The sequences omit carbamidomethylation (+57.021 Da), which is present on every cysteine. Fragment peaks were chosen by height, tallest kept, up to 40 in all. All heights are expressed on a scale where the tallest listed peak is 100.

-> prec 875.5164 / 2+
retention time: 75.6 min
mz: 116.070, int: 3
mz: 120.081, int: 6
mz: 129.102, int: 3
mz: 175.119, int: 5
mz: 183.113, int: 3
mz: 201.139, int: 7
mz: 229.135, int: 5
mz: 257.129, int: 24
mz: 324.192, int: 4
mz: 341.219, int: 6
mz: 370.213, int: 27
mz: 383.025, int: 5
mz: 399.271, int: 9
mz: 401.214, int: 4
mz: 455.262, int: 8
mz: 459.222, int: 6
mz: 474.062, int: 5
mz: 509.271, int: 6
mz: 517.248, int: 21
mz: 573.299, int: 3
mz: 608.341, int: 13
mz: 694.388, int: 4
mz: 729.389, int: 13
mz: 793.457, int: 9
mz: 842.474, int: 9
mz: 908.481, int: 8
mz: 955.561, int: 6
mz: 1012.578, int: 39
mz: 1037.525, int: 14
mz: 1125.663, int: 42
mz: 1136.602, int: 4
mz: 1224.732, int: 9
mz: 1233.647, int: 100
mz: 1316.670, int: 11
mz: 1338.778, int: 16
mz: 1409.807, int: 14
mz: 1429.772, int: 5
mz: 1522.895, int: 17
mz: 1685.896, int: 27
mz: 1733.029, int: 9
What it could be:
1. QVLANVLGILGVTAPER, near certain
Modified residues: none
Elemental formula: C78H136N22O23
Monoisotopic mass: 1749.0149 Da
Share of listed intensity explained: 39%
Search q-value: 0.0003
Neutral mass: 1749.018 Da
Order taken from the database: Q1-V2, G11-V12, T13-A14, P15-E16
Fragment matches:
ion	m/z
y1	175.119
y3	401.214
y5	573.299
y7	729.389
y8	842.474
y9	955.561
y10	1012.578
y11	1125.663
y12	1224.732
y13	1338.778
y14	1409.807
y15	1522.895
b3	341.219
b3-NH3	324.192
b5-NH3	509.271
b6-NH3	608.341

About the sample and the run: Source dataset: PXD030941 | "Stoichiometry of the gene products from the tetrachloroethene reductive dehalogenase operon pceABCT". Digested with trypsin. The data come from Orbitrap Exploris 480.